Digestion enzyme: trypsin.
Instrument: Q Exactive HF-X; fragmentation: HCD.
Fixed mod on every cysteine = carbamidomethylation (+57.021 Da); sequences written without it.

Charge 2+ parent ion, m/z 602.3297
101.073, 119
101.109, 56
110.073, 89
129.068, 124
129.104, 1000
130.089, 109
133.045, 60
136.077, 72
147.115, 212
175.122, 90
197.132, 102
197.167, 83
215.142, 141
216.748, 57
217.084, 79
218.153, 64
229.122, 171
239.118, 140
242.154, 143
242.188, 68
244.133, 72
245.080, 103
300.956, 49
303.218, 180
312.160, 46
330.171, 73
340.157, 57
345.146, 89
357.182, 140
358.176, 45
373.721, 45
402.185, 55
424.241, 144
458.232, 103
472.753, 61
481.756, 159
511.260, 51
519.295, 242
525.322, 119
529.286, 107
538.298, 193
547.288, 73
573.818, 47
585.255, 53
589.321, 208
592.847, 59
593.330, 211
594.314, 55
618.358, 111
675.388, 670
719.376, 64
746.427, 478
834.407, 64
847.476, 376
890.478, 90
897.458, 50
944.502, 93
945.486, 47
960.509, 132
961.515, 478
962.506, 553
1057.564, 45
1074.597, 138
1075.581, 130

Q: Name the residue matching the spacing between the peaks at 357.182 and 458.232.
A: It works out to 101.050, which fits threonine (T) (residue mass 101.048).

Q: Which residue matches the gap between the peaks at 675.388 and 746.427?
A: The gap comes to 71.039. The residue that fits is alanine (A), residue mass 71.037.

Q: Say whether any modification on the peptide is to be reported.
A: Nope.

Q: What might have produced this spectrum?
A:
1. GALDTAGVTDRK	almost certain

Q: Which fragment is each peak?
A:
101.073: a2
101.109: Imm-K
129.068: b2
129.104: y1-H2O
130.089: y1-NH3
147.115: y1
217.084: int(DT)
229.122: int(LD)
242.154: b3
303.218: y2
312.160: int(LDT-H2O)
330.171: int(LDT)
345.146: int(DTAG)
357.182: b4
373.721: y7^2
424.241: y8^2
458.232: b5
472.753: y9-H2O^2
481.756: y9^2
511.260: b6-H2O
519.295: y4
538.298: y10^2
573.818: y11^2
675.388: y6
746.427: y7
847.476: y8
944.502: y9-H2O
945.486: y9-NH3
962.506: y9
1075.581: y10

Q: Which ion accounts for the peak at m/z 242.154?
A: The annotation at m/z 242.154 is b3, which stands for the first 3 residues (GAL), charge 1+.

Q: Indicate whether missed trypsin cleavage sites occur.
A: The missed-cleavage count is 1, with no cut after R11.